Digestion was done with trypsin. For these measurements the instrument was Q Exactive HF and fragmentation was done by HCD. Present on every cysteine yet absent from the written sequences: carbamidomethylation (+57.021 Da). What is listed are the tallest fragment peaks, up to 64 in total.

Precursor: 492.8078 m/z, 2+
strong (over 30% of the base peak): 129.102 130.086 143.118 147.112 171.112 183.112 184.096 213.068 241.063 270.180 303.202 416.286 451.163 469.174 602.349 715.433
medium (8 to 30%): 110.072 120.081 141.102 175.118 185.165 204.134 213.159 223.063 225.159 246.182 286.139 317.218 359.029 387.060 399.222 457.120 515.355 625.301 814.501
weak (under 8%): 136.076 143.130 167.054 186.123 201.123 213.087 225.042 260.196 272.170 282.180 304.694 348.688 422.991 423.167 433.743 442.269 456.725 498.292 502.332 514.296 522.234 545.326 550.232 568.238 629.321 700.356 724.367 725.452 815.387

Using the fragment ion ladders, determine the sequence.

Given a precursor m/z of 492.8078 and a charge of 2+, the neutral mass equals 983.601 Da.

y series, C-terminal residue first, counted from water plus a proton (19.018):
y1 147.112: +128.094 = K
y2 204.134: +57.022 = G
y3 317.218: +113.084 = L/I
y(n) 545.326: +228.108 = tentatively D + L/I, or E + V, or M + P, order unknown
y(n) 602.349: +57.023 = G
y(n) 715.433: +113.084 = L/I
y(n) 814.501: +99.068 = V
Intact peptide (MH+) less the final y ion: 170.11 = tentatively A + V, or G + L/I, order unknown

Starting from a proton (1.007), the b series reads from the N-terminus:
b2 171.112: +170.105 = tentatively A + V, or G + L/I, order unknown
b3 270.180: +99.068 = V

Combined: [gap 170.105]VLG[gap 228.108]LGK. These steps give only the mass of each gap. L stands for leucine or isoleucine, which have the same mass.

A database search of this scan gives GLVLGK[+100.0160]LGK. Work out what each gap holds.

170.105: GL, 170.106 by calculation
228.108: K[+100.0160], 228.111 by calculation
The whole peptide comes to 983.602 Da, against 983.601 measured.

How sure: high, 99%
Matched peaks:
y1: 147.112
y2: 204.134
y3: 317.218
y4: 545.326
y5: 602.349
y6: 715.433
y7: 814.501
b2: 171.112
b3: 270.180
y1-H2O: 129.102
y1-NH3: 130.086
y2-H2O: 186.123
a2: 143.118
int. LGK[+100.0160]: 399.222
int. VLGK[+100.0160]: 498.292